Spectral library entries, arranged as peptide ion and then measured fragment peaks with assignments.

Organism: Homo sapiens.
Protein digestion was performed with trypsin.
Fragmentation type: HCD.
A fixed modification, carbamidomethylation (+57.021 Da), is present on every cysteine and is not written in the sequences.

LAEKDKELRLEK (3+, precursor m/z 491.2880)
(102.0553,13)(E immonium) (110.0714,14) (120.0809,43) (129.1022,100)(y1-H2O+)
(130.0863,23)(y1-NH3+) (136.0755,7) (147.1126,29)(y1+) (157.1333,31)(a2+)
(175.1190,14) (185.1282,17)(b2+) (186.1225,8) (215.1385,7)
(232.1394,6) (240.1341,14) (281.0698,7) (329.7153,14)(y5++)
(372.1962,19) (428.2618,8) (444.2112,10)(internal-AEKD) (453.5900,13)(y11+++)
(461.2747,7) (515.8006,8)(y8++) (521.2731,6) (571.3210,8)
(579.8438,24)(y9++) (590.3120,7) (606.8347,7) (615.8351,7)
(635.3619,17)(y10-H2O++) (644.3674,29)(y10++) (658.4259,8)(y5+) (661.3511,9)
(663.3711,7)(b11++) (670.8754,7)(y11-H2O++) (671.3810,10)(y11-H2O++ iso1) (672.3753,8)
(679.8848,53)(y11++) (787.4647,13)(y6+) (915.5599,9)(y7+) (1030.5886,10)(y8+)
Estimated confidence: 0.99